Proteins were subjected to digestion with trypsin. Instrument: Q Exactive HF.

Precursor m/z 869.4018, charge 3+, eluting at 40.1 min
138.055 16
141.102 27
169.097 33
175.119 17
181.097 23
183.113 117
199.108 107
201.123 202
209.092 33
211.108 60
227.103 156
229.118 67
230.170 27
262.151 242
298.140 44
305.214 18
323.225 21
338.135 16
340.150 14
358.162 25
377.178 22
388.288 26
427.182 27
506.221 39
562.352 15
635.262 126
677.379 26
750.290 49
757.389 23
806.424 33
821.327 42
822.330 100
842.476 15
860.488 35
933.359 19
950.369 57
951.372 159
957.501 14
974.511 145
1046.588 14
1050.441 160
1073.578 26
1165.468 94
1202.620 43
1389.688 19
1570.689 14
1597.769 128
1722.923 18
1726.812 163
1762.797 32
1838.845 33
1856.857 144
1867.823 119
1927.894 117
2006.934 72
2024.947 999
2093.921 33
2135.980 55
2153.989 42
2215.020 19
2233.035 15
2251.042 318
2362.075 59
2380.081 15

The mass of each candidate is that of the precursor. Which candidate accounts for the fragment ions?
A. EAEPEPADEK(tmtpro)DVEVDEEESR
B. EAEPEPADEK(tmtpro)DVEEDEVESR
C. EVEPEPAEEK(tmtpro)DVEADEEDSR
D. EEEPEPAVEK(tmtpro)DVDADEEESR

C

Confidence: 99%
Annotation: y1 175.119 | a2 201.123 | b2-H2O 211.108 | b2 229.118 | y2 262.151 | whole tag 305.214 | b3-H2O 340.150 | b3 358.162 | y3 377.178 | y4 506.221 | y5 635.262 | y6 750.290 | y7 821.327 | y8 950.369